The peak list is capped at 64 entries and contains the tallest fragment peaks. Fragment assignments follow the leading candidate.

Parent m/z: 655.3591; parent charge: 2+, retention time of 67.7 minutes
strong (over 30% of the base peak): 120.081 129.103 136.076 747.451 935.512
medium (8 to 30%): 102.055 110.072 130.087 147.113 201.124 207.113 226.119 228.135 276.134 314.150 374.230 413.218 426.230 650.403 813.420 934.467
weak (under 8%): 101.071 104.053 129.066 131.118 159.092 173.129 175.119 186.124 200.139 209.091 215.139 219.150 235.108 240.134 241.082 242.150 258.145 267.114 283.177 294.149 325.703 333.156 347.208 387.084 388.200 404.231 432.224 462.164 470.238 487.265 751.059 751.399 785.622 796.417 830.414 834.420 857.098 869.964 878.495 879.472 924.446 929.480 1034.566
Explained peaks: 101.07 a2 | 104.05 Imm-M | 120.08 Imm-F | 129.07 b2 | 175.12 y1 | 276.13 b3 | 325.70 y6++ | 374.23 y7++ | 404.23 a5 | 432.22 b5 | 650.40 y6 | 747.45 y7 | 878.50 y8 | 935.51 y9
Sequences that fit:
1. AGFVGMPPPALPR	0.99
Modified residues: none
Molecular formula: C61H96N16O14S
Monoisotopic mass: 1308.7013 Da
Mass error: +1.8 ppm
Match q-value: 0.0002
Organism: Mus musculus
Measured neutral mass: 1308.704 Da

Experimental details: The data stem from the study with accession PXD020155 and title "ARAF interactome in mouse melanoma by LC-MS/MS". The sample originates from Mus musculus. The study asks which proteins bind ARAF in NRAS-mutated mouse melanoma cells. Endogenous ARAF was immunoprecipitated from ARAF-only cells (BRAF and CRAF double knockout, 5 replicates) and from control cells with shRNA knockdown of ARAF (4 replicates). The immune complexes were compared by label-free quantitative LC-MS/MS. Peptides were produced with trypsin as the protease. Instrument = Q Exactive HF-X; fragmentation = HCD.